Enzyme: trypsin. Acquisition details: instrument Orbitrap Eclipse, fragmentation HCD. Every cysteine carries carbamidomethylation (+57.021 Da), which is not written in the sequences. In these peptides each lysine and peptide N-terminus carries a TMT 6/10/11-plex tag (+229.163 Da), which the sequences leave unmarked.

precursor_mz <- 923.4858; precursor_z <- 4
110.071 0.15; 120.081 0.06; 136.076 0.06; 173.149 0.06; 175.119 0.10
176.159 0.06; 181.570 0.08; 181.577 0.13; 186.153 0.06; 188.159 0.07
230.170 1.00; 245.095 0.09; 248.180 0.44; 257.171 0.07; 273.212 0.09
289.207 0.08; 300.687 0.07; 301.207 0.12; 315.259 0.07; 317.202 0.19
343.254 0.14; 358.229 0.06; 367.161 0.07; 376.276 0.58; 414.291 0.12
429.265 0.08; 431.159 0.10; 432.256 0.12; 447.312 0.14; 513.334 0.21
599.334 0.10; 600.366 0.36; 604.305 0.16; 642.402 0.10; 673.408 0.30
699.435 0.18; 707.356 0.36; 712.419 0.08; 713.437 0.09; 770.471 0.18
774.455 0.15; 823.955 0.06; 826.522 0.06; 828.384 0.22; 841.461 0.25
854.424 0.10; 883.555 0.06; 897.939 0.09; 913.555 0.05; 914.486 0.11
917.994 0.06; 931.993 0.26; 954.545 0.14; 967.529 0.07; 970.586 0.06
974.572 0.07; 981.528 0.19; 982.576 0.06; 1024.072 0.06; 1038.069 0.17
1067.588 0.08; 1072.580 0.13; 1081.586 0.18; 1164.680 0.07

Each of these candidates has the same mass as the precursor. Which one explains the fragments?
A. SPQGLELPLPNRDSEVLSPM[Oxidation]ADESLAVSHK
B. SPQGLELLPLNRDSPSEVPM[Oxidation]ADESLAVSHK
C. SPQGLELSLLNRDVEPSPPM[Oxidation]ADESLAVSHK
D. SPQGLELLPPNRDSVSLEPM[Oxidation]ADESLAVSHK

The answer is A, SPQGLELPLPNRDSEVLSPM[Oxidation]ADESLAVSHK. Matched b and y ions by option: 20 for A, 18 for B, 16 for C and 17 for D.

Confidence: 0.99
Annotated peaks: 230.170 = whole tag | 376.276 = y1 | 600.366 = y3 | 931.993 = b15^2 | 841.461 = b6 | 513.334 = y2 | 317.202 = b1 | 981.528 = b16^2 | 770.471 = y5 | 699.435 = y4 | 1081.586 = b18^2 | 1038.069 = b17^2 | 110.071 = imm(H) | 954.545 = b7 | 1072.580 = b18-H2O^2 | 599.334 = b4 | 431.159 = int PM[Oxidation]AD | 245.095 = int PM[Oxidation] | 712.419 = b5 | 289.207 = a1 | 300.687 = y3^2 | 257.171 = y2^2 | 1164.680 = b9 | 823.955 = b13^2 | 970.586 = y7 | 883.555 = y6